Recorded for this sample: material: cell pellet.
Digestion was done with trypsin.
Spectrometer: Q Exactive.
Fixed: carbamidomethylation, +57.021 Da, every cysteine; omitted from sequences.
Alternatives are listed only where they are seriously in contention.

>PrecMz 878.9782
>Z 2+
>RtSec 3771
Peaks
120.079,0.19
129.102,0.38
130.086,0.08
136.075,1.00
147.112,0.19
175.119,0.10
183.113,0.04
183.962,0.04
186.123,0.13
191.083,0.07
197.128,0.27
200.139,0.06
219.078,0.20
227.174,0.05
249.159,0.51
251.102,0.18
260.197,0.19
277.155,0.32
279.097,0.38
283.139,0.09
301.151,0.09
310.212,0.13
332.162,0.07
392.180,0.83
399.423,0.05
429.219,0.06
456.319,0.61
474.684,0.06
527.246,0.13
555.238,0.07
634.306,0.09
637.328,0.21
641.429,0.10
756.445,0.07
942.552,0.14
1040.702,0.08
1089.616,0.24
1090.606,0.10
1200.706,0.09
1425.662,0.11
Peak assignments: 147.11 y(1), 260.20 y(2), 456.32 y(4), 641.43 y(6), 942.55 y(9), 1089.62 y(10), 277.16 b(2), 392.18 b(3), 555.24 b(4), 129.10 y(1)-18, 130.09 y(1)-17, 249.16 a(2), 527.25 a(4), 186.12 int. GK, 197.13 int. PV, 251.10 int. YD-28, 279.10 int. YD, 301.15 int. DGK, 310.21 int. PVL, 120.08 imm(F), 136.08 imm(Y)
Best match: LYDYLFSVDGKPVLK, 0.99
Modifications: none | Formula: C85H129N17O23 | Intensity explained: 79% | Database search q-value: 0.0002 | Neutral mass: 1755.942 Da